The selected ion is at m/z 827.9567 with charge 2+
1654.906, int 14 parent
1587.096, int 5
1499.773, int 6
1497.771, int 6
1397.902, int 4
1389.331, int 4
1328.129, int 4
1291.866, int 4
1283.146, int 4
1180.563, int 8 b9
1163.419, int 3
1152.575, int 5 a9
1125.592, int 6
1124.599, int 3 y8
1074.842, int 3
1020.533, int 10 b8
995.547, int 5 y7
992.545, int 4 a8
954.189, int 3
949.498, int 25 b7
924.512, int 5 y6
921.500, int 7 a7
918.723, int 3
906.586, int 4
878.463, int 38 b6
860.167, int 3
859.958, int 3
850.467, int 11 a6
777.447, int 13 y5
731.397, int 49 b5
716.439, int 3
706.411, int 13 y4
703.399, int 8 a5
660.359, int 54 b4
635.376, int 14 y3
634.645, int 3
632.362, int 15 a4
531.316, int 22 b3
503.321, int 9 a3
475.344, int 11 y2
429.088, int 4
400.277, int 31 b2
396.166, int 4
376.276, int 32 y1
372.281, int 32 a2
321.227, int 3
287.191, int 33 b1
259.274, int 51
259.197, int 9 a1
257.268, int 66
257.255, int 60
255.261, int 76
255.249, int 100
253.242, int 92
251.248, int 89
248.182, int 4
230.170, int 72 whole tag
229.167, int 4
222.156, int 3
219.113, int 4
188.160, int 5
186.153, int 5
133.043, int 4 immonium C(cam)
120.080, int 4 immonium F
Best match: (+229.16)-GLMEAFAAC(+57.02)VK(+229.16)
ID confidence: 0.99
Mods: a TMT 6/10/11-plex tag on the N-terminus, carbamidomethylation on C9 and a TMT 6/10/11-plex tag on K11 | Calculated mass: 1653.8988 Da | Share of listed intensity explained: 47% | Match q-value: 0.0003 | Source protein: Si:dkey-16p21.8 (A0A3Q2DLT2) | Location: 39-49 | Protein's organism: Cyprinodon variegatus | Residues whose order the peaks leave open: none

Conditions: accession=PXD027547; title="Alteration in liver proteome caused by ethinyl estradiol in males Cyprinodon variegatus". Sample origin: Cyprinodon variegatus. Recorded for this sample: run type: fraction series; material: liver; sex: male; TMT mix: 5 ethinyl estradiol 100 ng/L pools and 5 solvent control (DMSO) pools; time: 7 days exposure. The protease here was trypsin. The measurements were made on LTQ Orbitrap Elite.